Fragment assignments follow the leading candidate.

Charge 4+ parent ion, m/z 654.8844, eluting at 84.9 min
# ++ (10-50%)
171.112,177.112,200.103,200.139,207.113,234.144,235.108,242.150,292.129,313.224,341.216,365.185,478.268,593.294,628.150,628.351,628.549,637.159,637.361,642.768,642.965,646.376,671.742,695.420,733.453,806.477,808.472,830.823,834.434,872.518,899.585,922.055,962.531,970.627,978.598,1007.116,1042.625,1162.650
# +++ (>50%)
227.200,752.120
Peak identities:
752.120	y22³⁺
695.420	y20³⁺
1042.625	y20²⁺
234.144	y2
207.113	internal AY-CO
200.103	b3
962.531	y8
478.268	y4
922.055	y17²⁺
806.477	y23³⁺
242.150	internal QL
834.434	y7
872.518	y16²⁺
292.129	internal AYG
671.742	y19³⁺
171.112	internal GI
808.472	y15²⁺
365.185	y3
593.294	y5
341.216	internal AGIV
1162.650	y10
235.108	internal AY
1007.116	y19²⁺
978.598	y18²⁺
Likeliest peptide: GAAYGIAGIVKGLGILSLKQLDIMSK
Estimated confidence: secure
Also possible: none close
Molecular formula: C119H206N30O33S
Precursor error: +0.0 ppm
Share of listed intensity explained: 62%
Bonds covered: 15 of 25
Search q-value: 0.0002
From protein: Lethal (3) 80Fj, isoform A (l(3)80Fj, Q7PLL6)
Taxon: Drosophila melanogaster
Precursor neutral mass: 2615.508 Da

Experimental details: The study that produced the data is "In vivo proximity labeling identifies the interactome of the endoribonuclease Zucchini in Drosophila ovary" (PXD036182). Sample organism: Drosophila melanogaster. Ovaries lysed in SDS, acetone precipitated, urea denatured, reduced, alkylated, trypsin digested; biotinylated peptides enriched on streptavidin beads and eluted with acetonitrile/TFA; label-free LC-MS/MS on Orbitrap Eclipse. Conditions of this sample: material: ovary; extract: streptavidin-enriched biotinylated peptides. Protein digestion was performed with trypsin. Instrument: Orbitrap Eclipse (fragmentation by HCD).